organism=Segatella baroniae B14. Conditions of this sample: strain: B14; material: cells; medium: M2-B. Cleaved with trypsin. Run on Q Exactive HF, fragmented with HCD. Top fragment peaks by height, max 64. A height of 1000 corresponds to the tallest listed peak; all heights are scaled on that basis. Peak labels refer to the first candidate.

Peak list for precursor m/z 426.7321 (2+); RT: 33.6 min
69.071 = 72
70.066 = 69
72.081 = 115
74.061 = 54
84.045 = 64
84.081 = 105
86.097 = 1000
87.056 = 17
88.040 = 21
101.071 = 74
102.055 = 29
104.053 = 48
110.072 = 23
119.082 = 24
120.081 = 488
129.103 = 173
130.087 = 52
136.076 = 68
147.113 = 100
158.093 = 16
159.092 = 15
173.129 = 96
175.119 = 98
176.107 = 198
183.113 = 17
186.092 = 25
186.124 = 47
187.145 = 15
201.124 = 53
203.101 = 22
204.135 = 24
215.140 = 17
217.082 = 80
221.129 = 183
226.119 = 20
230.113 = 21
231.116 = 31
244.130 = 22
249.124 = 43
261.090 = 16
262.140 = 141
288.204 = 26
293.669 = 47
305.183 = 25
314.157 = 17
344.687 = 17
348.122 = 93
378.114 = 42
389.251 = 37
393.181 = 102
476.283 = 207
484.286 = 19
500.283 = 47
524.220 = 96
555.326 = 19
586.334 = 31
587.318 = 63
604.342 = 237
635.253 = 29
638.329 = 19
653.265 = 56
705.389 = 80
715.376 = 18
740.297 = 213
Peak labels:
175.119	y1 +R
288.204	y2 +L
389.251	y3 +T
476.283	y4 +S
604.342	y5 +Q
705.389	y6 +T
249.124	b2 +FT
158.093	y1-17
586.334	y5-18
587.318	y5-17
293.669	y5-18^2
344.687	y6-17^2
231.116	b2-18
221.129	a2
187.145	internal TL-28
215.140	internal TL
230.113	internal TQ
74.061	imm. T
84.045	imm. Q-17
86.097	imm. L/I
101.071	imm. Q
120.081	imm. F
Likeliest peptide: FTQSTLR
Certainty: near certain
Also possible: none found
Mods: none
Formula: C37H61N11O12
Monoisotopic mass: 851.4501 Da
Cleavages seen: 6 of 6
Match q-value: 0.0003
Stretches of unproven order: none
Another precursor seems to contribute: ISEMMDK (2+, m/z 427.19): y1 147.113, b2 201.124, y2 262.140, y3 393.181, y4 524.220, y5 653.265, y6 740.297